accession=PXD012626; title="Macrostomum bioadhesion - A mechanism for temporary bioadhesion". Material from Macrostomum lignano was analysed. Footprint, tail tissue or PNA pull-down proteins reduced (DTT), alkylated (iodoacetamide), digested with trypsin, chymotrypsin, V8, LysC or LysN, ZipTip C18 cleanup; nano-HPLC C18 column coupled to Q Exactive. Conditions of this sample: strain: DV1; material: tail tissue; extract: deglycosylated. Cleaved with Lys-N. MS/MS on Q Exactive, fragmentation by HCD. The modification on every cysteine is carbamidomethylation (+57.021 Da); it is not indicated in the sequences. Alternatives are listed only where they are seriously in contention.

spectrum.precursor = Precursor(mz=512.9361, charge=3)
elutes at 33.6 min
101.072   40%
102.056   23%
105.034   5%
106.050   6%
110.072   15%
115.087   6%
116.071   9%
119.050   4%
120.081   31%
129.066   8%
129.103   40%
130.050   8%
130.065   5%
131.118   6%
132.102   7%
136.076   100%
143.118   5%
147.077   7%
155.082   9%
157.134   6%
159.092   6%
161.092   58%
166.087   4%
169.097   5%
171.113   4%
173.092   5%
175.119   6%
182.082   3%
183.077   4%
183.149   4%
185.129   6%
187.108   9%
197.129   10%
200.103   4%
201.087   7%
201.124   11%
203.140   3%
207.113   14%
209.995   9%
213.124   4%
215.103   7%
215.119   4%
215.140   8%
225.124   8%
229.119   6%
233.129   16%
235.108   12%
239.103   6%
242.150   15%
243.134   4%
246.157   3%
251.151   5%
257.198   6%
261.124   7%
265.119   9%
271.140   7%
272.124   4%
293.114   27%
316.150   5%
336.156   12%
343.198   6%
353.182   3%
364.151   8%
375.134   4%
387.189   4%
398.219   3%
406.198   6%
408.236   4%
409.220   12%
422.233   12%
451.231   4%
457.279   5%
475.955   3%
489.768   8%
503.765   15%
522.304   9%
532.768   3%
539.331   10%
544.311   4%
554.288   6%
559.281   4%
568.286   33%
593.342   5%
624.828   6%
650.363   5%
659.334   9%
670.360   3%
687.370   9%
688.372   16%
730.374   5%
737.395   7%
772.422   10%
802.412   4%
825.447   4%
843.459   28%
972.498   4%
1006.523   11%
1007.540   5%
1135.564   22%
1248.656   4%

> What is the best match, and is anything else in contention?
{"KKAESDLAYELQAA": 0.99}

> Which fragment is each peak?
imm. Q at 101.072 | imm. E at 102.056 | b2++ at 129.103 | imm. Y at 136.076 | y2 at 161.092 | b2 at 257.198 | y3-H2O at 271.140 | y3-NH3 at 272.124 | internal SDL at 316.150 | internal AYE at 364.151 | internal SDLA at 387.189 | internal YEL at 406.198 | b8++ at 422.233 | b4 at 457.279 | b9++ at 503.765 | b5 at 544.311 | b10-H2O++ at 559.281 | b10++ at 568.286 | b11++ at 624.828 | b6 at 659.334 | b7 at 772.422 | b8-H2O at 825.447 | b8 at 843.459 | b9 at 1006.523 | b10 at 1135.564 | b11 at 1248.656